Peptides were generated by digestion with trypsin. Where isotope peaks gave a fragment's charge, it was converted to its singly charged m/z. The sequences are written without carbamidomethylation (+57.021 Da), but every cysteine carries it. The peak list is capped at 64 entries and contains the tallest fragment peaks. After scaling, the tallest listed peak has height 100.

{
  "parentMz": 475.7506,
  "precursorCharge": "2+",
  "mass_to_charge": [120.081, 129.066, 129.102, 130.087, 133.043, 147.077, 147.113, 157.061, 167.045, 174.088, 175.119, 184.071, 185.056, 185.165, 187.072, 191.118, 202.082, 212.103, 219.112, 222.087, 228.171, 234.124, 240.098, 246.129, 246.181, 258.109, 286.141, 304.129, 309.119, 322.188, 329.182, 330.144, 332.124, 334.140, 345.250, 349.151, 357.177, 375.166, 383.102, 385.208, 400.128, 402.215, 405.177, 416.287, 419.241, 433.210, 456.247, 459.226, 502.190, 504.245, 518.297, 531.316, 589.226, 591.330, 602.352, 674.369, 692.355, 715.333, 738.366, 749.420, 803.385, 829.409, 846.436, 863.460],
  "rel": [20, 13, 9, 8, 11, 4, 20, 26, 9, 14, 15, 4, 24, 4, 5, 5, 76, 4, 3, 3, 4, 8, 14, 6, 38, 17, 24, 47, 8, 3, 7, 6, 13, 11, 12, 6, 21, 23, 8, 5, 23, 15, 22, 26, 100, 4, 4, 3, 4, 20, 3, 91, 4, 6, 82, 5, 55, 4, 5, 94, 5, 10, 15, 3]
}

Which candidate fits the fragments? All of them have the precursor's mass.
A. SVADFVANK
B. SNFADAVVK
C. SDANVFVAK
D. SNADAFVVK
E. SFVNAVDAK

Option B. b and y ions with a match: 2 for A, 10 for B, 2 for C, 6 for D and 2 for E.

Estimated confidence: 99%
Assignments:
| m/z | ion |
|---|---|
| 120.081 | F immonium |
| 129.102 | y1-H2O+ |
| 130.087 | y1-NH3+ |
| 147.113 | y1+ |
| 174.088 | a2+ |
| 184.071 | b2-H2O+ |
| 185.056 | b2-NH3+ |
| 187.072 | int. AD |
| 191.118 | int. FA-CO |
| 202.082 | b2+ |
| 219.112 | int. FA |
| 228.171 | y2-H2O+ |
| 246.181 | y2+ |
| 258.109 | int. ADA |
| 286.141 | int. DAV |
| 332.124 | b3-NH3+ |
| 334.140 | int. FAD |
| 345.250 | y3+ |
| 349.151 | b3+ |
| 357.177 | int. ADAV |
| 385.208 | int. DAVV |
| 405.177 | int. FADA |
| 416.287 | y4+ |
| 531.316 | y5+ |
| 589.226 | b6-NH3+ |
| 602.352 | y6+ |
| 749.420 | y7+ |
| 846.436 | y8-NH3+ |
| 863.460 | y8+ |